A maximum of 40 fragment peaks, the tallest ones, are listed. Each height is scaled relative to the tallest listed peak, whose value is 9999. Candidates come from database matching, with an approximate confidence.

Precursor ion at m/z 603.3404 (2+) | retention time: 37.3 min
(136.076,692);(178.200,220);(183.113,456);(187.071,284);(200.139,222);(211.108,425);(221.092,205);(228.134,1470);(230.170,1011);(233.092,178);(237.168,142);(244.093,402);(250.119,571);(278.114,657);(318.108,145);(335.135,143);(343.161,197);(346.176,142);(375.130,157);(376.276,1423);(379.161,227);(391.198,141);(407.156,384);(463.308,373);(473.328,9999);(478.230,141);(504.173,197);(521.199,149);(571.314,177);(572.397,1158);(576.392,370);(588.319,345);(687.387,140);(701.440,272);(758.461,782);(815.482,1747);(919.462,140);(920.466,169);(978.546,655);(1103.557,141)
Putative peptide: INYGGEVPK(+229.16)
How sure: 0.99
Chemical formula: C52[13C]4H89N12[15N]O16
Matched intensity: 85%
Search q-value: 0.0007
Source protein: SEC14-like protein 4 (Sec14l4, Q8R0F9)
Location: 258-266
Species: Mus musculus
Measured neutral mass: 1204.666 Da
Residues whose order the peaks leave open: I1-N2
Peak annotations: 136.076 is immonium Y, 187.071 is GE internal, 200.139 is a(2)+, 211.108 is b(2)-NH3+, 221.092 is YG internal, 228.134 is b(2)+, 230.170 is intact tag, 244.093 is GGE internal, 250.119 is NY-CO internal, 278.114 is NY internal, 335.135 is NYG internal, 343.161 is GGEV internal, 376.276 is y(1)+, 391.198 is b(3)+, 407.156 is YGGE internal, 473.328 is y(2)+, 572.397 is y(3)+, 701.440 is y(4)+, 758.461 is y(5)+, 815.482 is y(6)+, 978.546 is y(7)+

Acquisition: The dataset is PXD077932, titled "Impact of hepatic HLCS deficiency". The sample under study is from Mus musculus. Experimental condition: run type: fraction series; material: liver; genotype: Hlcs floxed; time: 24 h fasted; tmt mix: eGFP-injected control and iCre-injected Hlcs liver knockout; fraction: 24. The protease used was trypsin. Spectra were acquired by HCD fragmentation; the instrument was Orbitrap Fusion Lumos.